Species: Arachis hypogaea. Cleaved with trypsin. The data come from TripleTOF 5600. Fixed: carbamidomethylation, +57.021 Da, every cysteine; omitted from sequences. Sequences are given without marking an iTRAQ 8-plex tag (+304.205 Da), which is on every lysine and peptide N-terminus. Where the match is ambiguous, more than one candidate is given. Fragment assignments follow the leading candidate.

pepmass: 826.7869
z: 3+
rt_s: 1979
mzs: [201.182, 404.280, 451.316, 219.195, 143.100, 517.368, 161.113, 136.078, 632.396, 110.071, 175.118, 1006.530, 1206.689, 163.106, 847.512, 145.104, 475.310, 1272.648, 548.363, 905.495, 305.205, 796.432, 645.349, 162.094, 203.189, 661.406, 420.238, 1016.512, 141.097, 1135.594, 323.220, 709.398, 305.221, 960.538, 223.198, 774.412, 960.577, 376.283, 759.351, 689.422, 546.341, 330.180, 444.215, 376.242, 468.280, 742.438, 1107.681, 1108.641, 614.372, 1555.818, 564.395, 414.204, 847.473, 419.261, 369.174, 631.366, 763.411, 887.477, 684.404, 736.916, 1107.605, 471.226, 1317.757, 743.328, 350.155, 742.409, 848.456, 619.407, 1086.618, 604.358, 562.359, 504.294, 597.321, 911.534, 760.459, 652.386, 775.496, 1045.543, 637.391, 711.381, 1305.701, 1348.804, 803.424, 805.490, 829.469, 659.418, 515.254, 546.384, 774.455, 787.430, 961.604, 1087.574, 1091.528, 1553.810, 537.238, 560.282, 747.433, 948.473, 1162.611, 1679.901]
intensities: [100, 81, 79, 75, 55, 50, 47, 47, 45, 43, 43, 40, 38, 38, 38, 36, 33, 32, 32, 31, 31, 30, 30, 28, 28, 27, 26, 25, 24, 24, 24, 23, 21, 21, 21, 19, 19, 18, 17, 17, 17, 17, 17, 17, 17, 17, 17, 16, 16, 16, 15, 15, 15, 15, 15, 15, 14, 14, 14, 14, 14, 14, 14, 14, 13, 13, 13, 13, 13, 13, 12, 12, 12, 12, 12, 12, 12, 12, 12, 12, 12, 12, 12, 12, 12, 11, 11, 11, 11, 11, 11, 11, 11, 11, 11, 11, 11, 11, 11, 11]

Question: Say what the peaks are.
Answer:
- 451.316: y(1)
- 614.372: y(2)
- 742.438: y(4)
- 905.495: y(5)
- 1135.594: y(7)
- 1272.648: y(8)
- 404.280: b(1)
- 517.368: b(2)
- 632.396: b(3)
- 689.422: b(4)
- 847.473: b(6)
- 960.577: b(7)
- 1206.689: b(9)
- 736.916: b(11)²⁺
- 787.430: b(12)²⁺
- 829.469: b(6)-H2O
- 1555.818: b(12)-H2O
- 376.283: a(1)
- 110.071: immonium H
- 136.078: immonium Y

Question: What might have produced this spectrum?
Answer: VIDGTGLFVHETYGAYK
Probability correct: 99%

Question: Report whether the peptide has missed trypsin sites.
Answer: Missed cleavages: none.

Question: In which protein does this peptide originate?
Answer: NADP-dependent oxidoreductase domain-containing protein (Ahy_B02g060791, A0A445AJC3), residues 303 to 319 (not unique: other genes encoding it, 1).

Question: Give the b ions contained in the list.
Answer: b1, b2, b3, b4, b6, b7, b9, b11 and b12.

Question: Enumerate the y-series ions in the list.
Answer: y1, y2, y4, y5, y7 and y8.